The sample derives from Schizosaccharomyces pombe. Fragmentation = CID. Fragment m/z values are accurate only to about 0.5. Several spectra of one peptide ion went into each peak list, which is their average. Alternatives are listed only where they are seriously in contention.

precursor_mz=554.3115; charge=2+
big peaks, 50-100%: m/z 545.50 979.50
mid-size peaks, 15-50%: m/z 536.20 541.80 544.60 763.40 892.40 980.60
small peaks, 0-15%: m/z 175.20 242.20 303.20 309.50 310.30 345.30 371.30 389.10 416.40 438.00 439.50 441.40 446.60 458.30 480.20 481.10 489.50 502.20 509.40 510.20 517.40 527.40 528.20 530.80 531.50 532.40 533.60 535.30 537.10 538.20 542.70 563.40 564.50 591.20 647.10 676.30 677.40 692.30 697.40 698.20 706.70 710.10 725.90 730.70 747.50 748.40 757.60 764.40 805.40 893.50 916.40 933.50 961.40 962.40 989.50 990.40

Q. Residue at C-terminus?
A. Arginine, i.e. R.

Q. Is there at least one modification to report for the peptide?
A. Modifications to report: none.

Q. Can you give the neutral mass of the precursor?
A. From (m/z − 1.00728) × 2 we get 1106.608 Da.

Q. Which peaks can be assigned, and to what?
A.
  175.20 y1+
  303.20 y2+
  345.30 b3+
  416.40 y3+
  527.40 b5-H2O+
  545.50 precursor-H2O++
  563.40 y4+
  564.50 y4+ 13C
  676.30 y5+
  677.40 y5+ 13C
  692.30 b6+
  763.40 y6+
  764.40 y6+ 13C
  805.40 b7+
  892.40 y7+
  893.50 y7+ 13C
  916.40 b8-NH3+
  933.50 b8+
  961.40 y8-H2O+
  962.40 y8-H2O+ 13C
  979.50 y8+
  980.60 y8+ 13C

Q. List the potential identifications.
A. KSESLFLQR
ID confidence: 0.99
Also possible: none

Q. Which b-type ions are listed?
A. b3, b6, b7 and b8.

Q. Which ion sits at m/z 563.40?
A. The annotation at m/z 563.40 is y4+, which stands for the last 4 residues (FLQR), charge 1+.

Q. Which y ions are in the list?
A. y1, y2, y3, y4, y5, y6, y7 and y8.

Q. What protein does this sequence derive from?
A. Large ribosomal subunit protein eL24A (rpl2401, Q92354), residues 35 to 43; number of other genes with the same peptide: 1.